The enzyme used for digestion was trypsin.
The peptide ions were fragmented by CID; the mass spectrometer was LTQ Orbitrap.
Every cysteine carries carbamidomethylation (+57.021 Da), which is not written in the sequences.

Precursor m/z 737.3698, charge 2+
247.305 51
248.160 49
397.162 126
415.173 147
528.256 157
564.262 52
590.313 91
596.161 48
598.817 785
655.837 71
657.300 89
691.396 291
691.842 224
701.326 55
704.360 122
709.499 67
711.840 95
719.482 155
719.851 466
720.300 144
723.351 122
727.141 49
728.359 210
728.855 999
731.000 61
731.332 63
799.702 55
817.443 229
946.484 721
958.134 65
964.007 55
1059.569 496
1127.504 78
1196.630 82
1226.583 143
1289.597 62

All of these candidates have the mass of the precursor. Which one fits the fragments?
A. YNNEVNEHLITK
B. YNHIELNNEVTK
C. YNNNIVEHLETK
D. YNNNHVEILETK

It is B, YNHIELNNEVTK.

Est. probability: 0.99
Assigned peaks: y2 = 248.160, b3-H2O = 397.162, b3 = 415.173, b4 = 528.256, b9 2+ = 564.262, y5 = 590.313, y10 2+ = 598.817, y11 2+ = 655.837, b5 = 657.300, y6 = 704.360, precursor-H2O 2+ = 728.359, precursor-NH3 2+ = 728.855, y7 = 817.443, y8 = 946.484, y9 = 1059.569, b9 = 1127.504, y10 = 1196.630, b10 = 1226.583